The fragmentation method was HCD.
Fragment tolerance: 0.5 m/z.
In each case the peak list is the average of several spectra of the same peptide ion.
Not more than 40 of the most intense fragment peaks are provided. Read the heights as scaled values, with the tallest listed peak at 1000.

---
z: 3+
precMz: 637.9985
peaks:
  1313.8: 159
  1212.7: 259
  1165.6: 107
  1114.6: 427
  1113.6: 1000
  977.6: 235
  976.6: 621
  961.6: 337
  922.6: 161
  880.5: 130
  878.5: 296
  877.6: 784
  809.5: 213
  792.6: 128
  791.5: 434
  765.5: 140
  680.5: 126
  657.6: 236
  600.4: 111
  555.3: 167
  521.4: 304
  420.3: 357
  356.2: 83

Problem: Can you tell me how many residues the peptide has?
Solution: Peptide length = 17 residues.

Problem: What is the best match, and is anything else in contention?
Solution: LLEDGATVHVLNETWSK
Certainty: 99%
Alternatives: n/a

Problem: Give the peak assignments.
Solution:
356.2 b3
420.3 y3
521.4 y4
600.4 y16 3+
657.6 y11 2+
877.6 y7
878.5 y7 M+1
976.6 y8
977.6 y8 M+1
1113.6 y9
1114.6 y9 M+1
1212.7 y10
1313.8 y11

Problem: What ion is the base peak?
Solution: m/z 1113.6 is labelled y9, which refers to the last 9 residues (HVLNETWSK), charge 1+.